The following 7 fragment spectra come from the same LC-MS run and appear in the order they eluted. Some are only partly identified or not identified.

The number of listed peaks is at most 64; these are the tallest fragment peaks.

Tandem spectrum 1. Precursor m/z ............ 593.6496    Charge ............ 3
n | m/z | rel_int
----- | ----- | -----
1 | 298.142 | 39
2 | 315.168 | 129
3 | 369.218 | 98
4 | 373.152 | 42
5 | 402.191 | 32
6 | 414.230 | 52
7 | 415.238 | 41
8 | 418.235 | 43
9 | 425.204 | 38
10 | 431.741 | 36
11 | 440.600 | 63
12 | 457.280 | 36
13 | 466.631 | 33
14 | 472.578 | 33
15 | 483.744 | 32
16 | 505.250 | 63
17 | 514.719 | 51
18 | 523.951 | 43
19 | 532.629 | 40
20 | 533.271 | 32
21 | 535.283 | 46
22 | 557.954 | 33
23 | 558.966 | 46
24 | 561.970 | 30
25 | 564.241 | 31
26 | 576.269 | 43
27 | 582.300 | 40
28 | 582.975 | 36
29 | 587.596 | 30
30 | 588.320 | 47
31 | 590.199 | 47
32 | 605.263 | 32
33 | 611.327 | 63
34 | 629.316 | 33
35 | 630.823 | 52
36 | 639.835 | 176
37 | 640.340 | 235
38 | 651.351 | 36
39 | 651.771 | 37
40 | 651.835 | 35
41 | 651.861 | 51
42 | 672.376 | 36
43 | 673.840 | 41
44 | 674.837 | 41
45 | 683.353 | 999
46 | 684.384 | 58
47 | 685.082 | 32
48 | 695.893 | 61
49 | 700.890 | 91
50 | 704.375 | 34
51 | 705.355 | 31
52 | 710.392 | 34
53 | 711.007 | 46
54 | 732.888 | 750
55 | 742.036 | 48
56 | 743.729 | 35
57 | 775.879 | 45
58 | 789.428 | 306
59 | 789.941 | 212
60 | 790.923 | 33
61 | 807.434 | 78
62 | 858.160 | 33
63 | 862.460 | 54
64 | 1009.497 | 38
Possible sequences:
* SNLVSGLVM[Oxidation]SIEEKTR (confidence 90%)
Monoisotopic mass: 1777.9244 Da; Protein: Prenylcysteine oxidase 1 (PCYOX1, F1N2K1); Measured neutral mass: 1777.927 Da
Assigned peaks: 298.142 b(3)-NH3; 315.168 b(3); 414.230 b(4); 505.250 y(8)²⁺; 611.327 y(10)²⁺; 639.835 y(11)²⁺; 640.340 y(11)²⁺ M+1; 651.351 y(12)-CH4SO²⁺; 674.837 y(12)-NH3²⁺; 683.353 y(12)²⁺; 700.890 y(13)-CH4SO²⁺; 732.888 y(13)²⁺; 789.428 y(14)²⁺; 862.460 y(7); 1009.497 y(8)

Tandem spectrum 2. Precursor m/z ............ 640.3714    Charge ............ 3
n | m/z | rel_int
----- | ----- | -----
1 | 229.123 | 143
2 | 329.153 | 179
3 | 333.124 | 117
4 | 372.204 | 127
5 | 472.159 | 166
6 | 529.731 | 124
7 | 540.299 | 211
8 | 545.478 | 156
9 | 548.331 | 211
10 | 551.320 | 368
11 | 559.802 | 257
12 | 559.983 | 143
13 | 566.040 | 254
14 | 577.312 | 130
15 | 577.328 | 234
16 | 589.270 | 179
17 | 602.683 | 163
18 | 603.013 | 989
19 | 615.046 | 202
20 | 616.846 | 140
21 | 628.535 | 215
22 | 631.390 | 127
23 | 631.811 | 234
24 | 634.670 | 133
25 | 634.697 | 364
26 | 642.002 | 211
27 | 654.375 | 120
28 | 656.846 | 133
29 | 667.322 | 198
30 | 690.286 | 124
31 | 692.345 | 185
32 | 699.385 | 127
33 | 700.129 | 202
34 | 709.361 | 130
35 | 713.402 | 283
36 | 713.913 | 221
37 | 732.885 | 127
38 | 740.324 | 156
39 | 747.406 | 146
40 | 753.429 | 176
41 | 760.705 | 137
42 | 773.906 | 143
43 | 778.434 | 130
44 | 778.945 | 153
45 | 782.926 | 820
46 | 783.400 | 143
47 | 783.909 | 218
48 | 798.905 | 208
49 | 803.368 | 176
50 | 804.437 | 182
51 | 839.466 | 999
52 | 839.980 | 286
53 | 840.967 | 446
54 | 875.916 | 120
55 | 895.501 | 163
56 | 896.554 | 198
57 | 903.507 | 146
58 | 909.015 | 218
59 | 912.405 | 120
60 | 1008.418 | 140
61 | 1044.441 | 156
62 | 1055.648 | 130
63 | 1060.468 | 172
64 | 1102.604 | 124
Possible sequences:
* LKLPTETLQELLDLHR (confidence 90%)
Monoisotopic mass: 1918.0888 Da; Measured neutral mass: 1918.092 Da
Assigned peaks: 540.299 y(4); 559.983 y(14)³⁺; 577.328 b(10)²⁺; 602.683 y(15)³⁺; 634.697 parent-NH3³⁺; 773.906 y(13)-H2O²⁺; 782.926 y(13)²⁺; 839.466 y(14)²⁺; 895.501 y(7); 896.554 b(8); 903.507 y(15)²⁺

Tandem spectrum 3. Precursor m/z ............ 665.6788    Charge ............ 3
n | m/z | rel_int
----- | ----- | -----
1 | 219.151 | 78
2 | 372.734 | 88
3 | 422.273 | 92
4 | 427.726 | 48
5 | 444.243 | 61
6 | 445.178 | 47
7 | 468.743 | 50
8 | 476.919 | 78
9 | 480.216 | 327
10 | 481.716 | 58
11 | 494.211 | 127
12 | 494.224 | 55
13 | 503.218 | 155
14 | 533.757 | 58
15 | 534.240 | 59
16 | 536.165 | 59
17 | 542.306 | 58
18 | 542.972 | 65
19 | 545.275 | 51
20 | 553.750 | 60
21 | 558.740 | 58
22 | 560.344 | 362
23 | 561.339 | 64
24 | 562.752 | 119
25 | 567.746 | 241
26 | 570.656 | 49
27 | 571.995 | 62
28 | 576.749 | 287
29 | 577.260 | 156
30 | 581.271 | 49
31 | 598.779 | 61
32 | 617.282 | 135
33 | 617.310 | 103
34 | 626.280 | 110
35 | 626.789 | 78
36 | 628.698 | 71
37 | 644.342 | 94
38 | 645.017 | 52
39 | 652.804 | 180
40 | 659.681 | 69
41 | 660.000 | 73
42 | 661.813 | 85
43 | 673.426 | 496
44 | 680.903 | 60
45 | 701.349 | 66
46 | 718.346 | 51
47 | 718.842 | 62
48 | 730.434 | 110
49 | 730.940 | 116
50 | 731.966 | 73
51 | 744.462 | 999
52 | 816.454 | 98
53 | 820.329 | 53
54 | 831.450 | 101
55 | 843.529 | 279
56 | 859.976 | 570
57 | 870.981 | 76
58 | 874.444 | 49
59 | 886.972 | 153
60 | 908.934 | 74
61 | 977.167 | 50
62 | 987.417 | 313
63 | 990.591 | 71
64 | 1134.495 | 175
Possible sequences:
* EM[Oxidation]SGDVRDVFVAIVQSVK (confidence 99%)
Monoisotopic mass: 1994.0143 Da; Protein: Annexin A6 (ANXA6, P79134); Measured neutral mass: 1994.015 Da
Assigned peaks: 372.734 y(7)²⁺; 422.273 y(8)²⁺; 444.243 y(4)-NH3; 445.178 b(8)-NH3²⁺; 494.211 b(9)-H2O²⁺; 503.218 b(9)²⁺; 536.165 b(5); 560.344 y(5); 567.746 b(10)-H2O²⁺; 576.749 b(10)²⁺; 617.282 b(11)-H2O²⁺; 626.280 b(11)²⁺; 644.342 parent-CH4SO³⁺; 652.804 b(12)-H2O²⁺; 659.681 parent-H2O³⁺; 660.000 parent-NH3³⁺; 661.813 b(12)²⁺; 673.426 y(6); 680.903 y(12)²⁺; 718.346 b(13)²⁺; 718.842 b(13)²⁺ M+1; 730.434 y(13)²⁺; 730.940 y(13)²⁺ M+1; 744.462 y(7); 816.454 y(15)²⁺; 843.529 y(8); 859.976 y(16)²⁺; 987.417 b(9)-H2O; 990.591 y(9); 1134.495 b(10)-H2O

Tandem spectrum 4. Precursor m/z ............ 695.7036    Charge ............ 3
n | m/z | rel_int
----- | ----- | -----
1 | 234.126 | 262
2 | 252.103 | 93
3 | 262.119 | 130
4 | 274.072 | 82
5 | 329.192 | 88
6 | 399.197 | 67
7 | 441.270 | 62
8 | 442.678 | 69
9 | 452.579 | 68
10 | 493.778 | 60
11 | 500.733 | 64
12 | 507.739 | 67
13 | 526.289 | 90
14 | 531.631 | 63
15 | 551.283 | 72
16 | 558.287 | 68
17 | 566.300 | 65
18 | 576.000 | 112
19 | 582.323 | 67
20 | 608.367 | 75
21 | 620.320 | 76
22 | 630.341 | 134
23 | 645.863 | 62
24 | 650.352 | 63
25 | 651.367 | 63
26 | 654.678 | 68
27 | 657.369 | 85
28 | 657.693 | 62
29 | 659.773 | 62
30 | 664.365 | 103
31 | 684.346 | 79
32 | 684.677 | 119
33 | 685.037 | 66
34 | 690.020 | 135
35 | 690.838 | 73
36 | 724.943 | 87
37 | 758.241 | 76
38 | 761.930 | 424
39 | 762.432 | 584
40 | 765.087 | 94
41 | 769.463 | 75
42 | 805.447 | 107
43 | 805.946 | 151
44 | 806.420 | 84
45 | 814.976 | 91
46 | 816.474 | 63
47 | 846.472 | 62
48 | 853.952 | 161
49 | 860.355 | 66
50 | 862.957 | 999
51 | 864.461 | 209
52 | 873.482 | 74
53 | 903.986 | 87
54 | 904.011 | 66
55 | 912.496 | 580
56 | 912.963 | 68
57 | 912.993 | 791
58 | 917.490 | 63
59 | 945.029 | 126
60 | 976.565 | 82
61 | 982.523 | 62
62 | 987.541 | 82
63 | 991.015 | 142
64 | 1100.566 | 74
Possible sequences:
* NFVDSPIIVDIAKDTFYK (confidence 90%)
Monoisotopic mass: 2084.0830 Da; Protein: Lysosomal acid glucosylceramidase (GBA1, Q2KHZ8); Measured neutral mass: 2084.089 Da
Assigned peaks: 234.126 a(2); 262.119 b(2); 441.270 internal-IIVD; 657.693 y(17)³⁺; 761.930 y(13)²⁺; 762.432 y(13)²⁺ M+1; 805.447 y(14)²⁺; 805.946 y(14)²⁺ M+1; 806.420 b(15)-NH3²⁺; 853.952 y(15)-H2O²⁺; 862.957 y(15)²⁺; 903.986 y(16)-NH3²⁺; 912.496 y(16)²⁺; 912.993 y(16)²⁺ M+1; 1100.566 b(10)

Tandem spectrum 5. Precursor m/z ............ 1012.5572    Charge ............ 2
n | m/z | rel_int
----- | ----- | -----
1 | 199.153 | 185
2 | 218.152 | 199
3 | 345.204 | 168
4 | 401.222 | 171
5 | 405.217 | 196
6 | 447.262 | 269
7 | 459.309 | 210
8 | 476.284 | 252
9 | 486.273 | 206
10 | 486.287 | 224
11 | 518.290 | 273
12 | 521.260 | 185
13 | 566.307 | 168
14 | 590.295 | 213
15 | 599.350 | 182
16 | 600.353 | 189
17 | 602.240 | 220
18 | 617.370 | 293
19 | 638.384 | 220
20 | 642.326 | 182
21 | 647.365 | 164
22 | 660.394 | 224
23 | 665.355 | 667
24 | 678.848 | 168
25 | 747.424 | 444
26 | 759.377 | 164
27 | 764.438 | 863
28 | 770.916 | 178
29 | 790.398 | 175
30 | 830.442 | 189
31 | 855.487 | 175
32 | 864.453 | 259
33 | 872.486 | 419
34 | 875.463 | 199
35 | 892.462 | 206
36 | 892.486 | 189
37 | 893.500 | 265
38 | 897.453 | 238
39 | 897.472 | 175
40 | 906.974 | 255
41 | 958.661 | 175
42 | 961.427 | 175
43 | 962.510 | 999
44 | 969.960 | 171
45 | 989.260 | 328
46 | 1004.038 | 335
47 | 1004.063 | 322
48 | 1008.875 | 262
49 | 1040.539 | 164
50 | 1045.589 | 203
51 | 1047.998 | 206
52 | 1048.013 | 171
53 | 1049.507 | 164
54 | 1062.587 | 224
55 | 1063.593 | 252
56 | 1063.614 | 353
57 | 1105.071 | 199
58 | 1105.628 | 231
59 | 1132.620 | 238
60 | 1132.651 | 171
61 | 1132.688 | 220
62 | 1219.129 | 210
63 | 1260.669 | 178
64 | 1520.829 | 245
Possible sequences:
* VVGTFLFGAAVSQSLTDLAK (confidence 90%)
Monoisotopic mass: 2023.0990 Da; Protein: Phospholipid phosphatase 2 (PLPP2, Q2HJ61); Measured neutral mass: 2023.100 Da
Assigned peaks: 218.152 y(2); 486.273 b(5)-H2O; 599.350 b(6)-H2O; 617.370 b(6); 660.394 y(6); 747.424 y(7); 764.438 b(7); 892.486 b(9); 962.510 y(9); 1004.038 parent-NH3²⁺; 1062.587 b(11); 1063.593 b(11) M+1; 1132.620 y(11); 1260.669 y(13); 1520.829 y(15)

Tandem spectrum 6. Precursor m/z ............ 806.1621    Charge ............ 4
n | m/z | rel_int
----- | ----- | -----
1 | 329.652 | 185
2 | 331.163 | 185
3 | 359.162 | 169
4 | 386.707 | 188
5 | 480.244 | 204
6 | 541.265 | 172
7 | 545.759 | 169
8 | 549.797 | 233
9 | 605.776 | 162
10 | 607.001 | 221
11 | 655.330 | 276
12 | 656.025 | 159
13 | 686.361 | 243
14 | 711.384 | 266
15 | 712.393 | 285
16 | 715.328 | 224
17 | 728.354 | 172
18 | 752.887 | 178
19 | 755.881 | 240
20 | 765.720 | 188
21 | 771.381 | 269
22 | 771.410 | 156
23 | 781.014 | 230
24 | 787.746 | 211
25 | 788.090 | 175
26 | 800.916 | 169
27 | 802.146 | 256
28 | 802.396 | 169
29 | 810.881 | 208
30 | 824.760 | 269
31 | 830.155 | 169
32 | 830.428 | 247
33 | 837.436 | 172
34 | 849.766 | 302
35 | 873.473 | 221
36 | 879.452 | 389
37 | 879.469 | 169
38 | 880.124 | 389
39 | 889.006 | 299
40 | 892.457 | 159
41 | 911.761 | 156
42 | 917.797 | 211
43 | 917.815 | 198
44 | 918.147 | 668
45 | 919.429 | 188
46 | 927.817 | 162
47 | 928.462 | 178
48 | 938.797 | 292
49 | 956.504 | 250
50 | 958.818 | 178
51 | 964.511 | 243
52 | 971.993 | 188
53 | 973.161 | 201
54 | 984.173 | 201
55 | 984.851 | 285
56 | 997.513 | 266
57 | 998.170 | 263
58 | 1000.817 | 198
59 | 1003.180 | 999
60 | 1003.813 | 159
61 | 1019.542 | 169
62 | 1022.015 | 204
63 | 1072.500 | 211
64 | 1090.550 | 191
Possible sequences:
* DVGSLNFEDLPLLKEELEVYFSPGHFAR (confidence 90%)
Monoisotopic mass: 3220.6081 Da; Protein: Lysophospholipase D GDPD3 (GDPD3, E1BJ80); Measured neutral mass: 3220.619 Da
Assigned peaks: 331.163 a(4); 359.162 b(4); 541.265 y(9)²⁺; 655.330 y(11)²⁺; 711.384 y(18)³⁺; 715.328 b(7)-H2O; 771.381 y(7); 771.410 b(14)²⁺; 830.428 y(21)³⁺; 879.452 y(22)³⁺; 984.173 y(25)³⁺; 1003.180 y(26)³⁺; 1072.500 b(10)-H2O

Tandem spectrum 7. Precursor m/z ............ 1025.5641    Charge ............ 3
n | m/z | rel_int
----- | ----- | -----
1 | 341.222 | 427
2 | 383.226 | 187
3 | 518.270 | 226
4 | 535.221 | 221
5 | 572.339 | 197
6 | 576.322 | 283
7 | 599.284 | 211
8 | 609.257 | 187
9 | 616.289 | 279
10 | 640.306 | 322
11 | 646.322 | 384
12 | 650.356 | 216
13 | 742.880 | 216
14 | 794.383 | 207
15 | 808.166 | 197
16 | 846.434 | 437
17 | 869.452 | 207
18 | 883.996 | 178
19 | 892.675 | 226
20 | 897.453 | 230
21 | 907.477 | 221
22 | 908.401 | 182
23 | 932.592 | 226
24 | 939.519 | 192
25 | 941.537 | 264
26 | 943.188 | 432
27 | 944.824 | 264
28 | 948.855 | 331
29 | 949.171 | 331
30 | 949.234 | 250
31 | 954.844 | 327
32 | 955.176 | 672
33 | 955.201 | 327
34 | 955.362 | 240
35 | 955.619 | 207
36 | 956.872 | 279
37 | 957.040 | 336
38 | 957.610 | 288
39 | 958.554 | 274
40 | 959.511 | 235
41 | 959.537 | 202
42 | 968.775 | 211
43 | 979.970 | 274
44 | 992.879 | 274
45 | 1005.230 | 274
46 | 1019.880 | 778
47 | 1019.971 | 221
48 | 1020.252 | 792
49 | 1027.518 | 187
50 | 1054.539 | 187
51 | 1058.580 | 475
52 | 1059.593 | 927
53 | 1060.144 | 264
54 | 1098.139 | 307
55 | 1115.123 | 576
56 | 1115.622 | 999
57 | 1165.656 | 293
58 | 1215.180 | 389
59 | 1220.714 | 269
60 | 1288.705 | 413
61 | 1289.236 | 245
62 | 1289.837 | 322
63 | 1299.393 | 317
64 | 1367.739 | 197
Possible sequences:
* VLQSAM[Oxidation]TVIGFSDEEIRQVLEVAALVLK (confidence 60%)
Measured neutral mass: 3073.670 Da
Assigned peaks: 341.222 b(3); 646.322 b(6); 846.434 b(8); 954.844 y(26)³⁺; 955.176 y(26)³⁺ M+1; 955.619 y(9); 959.511 b(9); 1019.880 parent-NH3³⁺; 1058.580 y(19)²⁺; 1115.123 y(20)²⁺; 1115.622 y(20)²⁺ M+1; 1215.180 y(22)²⁺; 1288.705 y(23)²⁺; 1367.739 y(25)²⁺

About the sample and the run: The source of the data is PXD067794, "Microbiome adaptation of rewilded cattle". The sample is from Bos taurus. Sample conditions: material: feces; setting: rewilded free-ranging herd, forest and coastal foraging; extract: microbial cell protein, in-gel tryptic digest. The peptides come from proteins digested with trypsin. The measurements were made on timsTOF Pro.